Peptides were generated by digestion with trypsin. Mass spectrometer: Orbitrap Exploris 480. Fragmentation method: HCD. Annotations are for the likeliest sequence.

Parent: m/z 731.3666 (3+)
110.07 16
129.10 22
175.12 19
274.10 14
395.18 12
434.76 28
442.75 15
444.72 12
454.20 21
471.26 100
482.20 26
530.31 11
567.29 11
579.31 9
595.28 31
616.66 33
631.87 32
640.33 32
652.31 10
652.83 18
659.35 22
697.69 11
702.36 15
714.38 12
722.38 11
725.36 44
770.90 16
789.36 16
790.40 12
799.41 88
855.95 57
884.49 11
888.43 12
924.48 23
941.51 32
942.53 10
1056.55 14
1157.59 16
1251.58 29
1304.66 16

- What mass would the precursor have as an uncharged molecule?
  2191.078 Da [(m/z − 1.00728) × 3].

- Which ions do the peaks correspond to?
  110.07,Imm-H
175.12,y(1)
274.10,b(3)
395.18,b(8)^2
442.75,y(8)^2
444.72,b(9)^2
454.20,a(5)
471.26,y(9)^2
482.20,b(5)
530.31,y(5)
567.29,a(6)
579.31,y(11)^2
595.28,b(6)
640.33,y(18)^3
652.31,b(7)
652.83,y(12)^2
659.35,y(6)
697.69,y(20)^3
702.36,y(13)^2
725.36,precursor-H2O^3
770.90,y(14)^2
789.36,b(8)
790.40,y(15)-H2O^2
799.41,y(15)^2
855.95,y(16)^2
884.49,y(8)
888.43,b(9)
924.48,y(17)^2
941.51,y(9)
1056.55,y(10)
1157.59,y(11)
1251.58,b(12)
1304.66,y(12)

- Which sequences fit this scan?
  1. TGDAHLGHVFTDGPKEQGGLR, 0.99